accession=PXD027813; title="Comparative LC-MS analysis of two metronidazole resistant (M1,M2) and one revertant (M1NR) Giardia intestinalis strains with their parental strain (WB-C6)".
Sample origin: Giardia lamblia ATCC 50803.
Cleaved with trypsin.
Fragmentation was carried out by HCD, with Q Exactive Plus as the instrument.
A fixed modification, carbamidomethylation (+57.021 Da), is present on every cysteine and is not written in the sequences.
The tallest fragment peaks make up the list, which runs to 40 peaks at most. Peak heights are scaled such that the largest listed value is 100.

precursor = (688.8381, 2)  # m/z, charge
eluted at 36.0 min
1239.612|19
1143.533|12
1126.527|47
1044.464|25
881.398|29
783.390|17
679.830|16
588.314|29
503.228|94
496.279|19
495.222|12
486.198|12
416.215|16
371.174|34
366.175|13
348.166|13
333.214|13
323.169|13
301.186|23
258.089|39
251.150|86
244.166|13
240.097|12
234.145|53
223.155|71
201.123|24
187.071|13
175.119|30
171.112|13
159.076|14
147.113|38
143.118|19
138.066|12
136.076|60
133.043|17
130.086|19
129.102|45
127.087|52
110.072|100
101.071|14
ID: HLDEVTGEYVSK
Est. probability: 99%
Error: -0.2 ppm; Intensity explained: 62%; Backbone bonds with an ion: 9 of 11; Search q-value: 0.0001; Protein: Lysine--tRNA ligase (GL50803_0016766, A8BEL5); Organism: Giardia intestinalis; Measured neutral mass: 1375.662 Da
Annotated peaks:
1239.612|19 y11
1143.533|12 b10
1126.527|47 y10
1044.464|25 b9
881.398|29 b8
783.390|17 y7
679.830|16 precursor-18^2
588.314|29 ?
503.228|94 ?
496.279|19 y4
495.222|12 b4
486.198|12 ?
416.215|16 ?
371.174|34 ?
366.175|13 b3
348.166|13 ?
333.214|13 y3
323.169|13 ?
301.186|23 ?
258.089|39 ?
251.150|86 b2
244.166|13 ?
240.097|12 ?
234.145|53 y2
223.155|71 a2
201.123|24 VT internal
187.071|13 GE internal
175.119|30 ?
171.112|13 ?
159.076|14 TG internal
147.113|38 y1
143.118|19 ?
138.066|12 ?
136.076|60 immonium Y
133.043|17 ?
130.086|19 y1-17
129.102|45 y1-18
127.087|52 ?
110.072|100 immonium H
101.071|14 ?